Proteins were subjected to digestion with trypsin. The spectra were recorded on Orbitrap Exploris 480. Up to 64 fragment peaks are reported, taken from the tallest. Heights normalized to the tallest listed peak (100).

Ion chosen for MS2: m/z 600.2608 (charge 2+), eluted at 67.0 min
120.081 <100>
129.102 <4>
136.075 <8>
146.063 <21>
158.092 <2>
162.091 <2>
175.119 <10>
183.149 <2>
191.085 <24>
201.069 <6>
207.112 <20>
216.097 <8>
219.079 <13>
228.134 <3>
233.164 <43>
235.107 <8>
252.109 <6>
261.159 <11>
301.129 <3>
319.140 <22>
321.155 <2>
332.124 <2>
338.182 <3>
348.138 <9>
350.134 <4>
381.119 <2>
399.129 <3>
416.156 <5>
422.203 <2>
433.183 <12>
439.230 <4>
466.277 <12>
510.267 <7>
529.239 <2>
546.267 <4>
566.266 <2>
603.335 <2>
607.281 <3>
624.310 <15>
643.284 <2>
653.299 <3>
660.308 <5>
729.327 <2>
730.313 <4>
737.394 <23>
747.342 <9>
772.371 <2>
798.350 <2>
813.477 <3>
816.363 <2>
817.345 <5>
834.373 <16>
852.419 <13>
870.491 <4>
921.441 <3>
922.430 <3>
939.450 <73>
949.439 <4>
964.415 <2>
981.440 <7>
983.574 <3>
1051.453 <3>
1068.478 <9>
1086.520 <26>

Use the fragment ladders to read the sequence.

A precursor at m/z 600.2608 with charge 2+ means a neutral mass of 1198.507 Da.

y ions read from the C-terminal end; the starting point is water plus a proton (19.018):
y2 319.140: +300.122 = a mass that would fit H + Y, or N + W
y3 433.183: +114.043 = N
y4 546.267: +113.084 = L/I
y5 660.308: +114.041 = N
y6 747.342: +87.034 = S
y7 834.373: +87.031 = S
y8 981.440: +147.067 = F
y9 1068.478: +87.038 = S
Gap from the last y ion to MH+: 131.04 = M

What the steps support is MSFSSNLN(300.122 Da); they leave the rest open. Each L may be isoleucine.

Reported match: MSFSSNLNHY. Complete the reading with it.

300.122: HY, 300.122 by calculation
Total: 1198.508 Da calculated, 1198.507 Da from the precursor.

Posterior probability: 99%
Ion assignments:
120.08 immonium F
136.08 immonium Y
191.09 a(2)
201.07 b(2)-H2O
207.11 int(SF-CO)
219.08 b(2)
228.13 int(NL)
235.11 int(SF)
252.11 int(NH)
301.13 y(2)-H2O
319.14 y(2)
348.14 b(3)-H2O
416.16 y(3)-NH3
433.18 y(3)
529.24 y(4)-NH3
546.27 y(4)
643.28 y(5)-NH3
660.31 y(5)
729.33 y(6)-H2O
730.31 y(6)-NH3
747.34 y(6)
816.36 y(7)-H2O
817.35 y(7)-NH3
834.37 y(7)
964.42 y(8)-NH3
981.44 y(8)
1051.45 y(9)-NH3
1068.48 y(9)